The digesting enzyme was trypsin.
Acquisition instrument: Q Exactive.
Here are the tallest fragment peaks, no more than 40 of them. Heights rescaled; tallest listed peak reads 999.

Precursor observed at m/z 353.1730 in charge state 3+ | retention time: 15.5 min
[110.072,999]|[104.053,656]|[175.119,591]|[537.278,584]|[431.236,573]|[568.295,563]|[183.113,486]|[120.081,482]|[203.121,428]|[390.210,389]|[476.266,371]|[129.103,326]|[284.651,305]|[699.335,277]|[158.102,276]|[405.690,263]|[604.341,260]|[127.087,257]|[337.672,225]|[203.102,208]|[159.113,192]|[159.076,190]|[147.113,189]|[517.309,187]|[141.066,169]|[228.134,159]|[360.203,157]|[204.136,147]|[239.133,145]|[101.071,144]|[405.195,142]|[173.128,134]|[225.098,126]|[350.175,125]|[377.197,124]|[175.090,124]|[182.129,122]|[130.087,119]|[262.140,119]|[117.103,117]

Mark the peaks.
175.119 is y1 | 360.203 is y3 | 431.236 is y4 | 568.295 is y5 | 284.651 is y5(2+) | 699.335 is y6 | 350.175 is y6(2+) | 405.690 is y7-NH3(2+) | 203.121 is a2 | 228.134 is internal VQ | 101.071 is Imm-Q | 104.053 is Imm-M | 110.072 is Imm-H

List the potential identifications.
MVQMHANAR
Match confidence: 0.99
Other candidates: none

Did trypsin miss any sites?
Zero missed sites.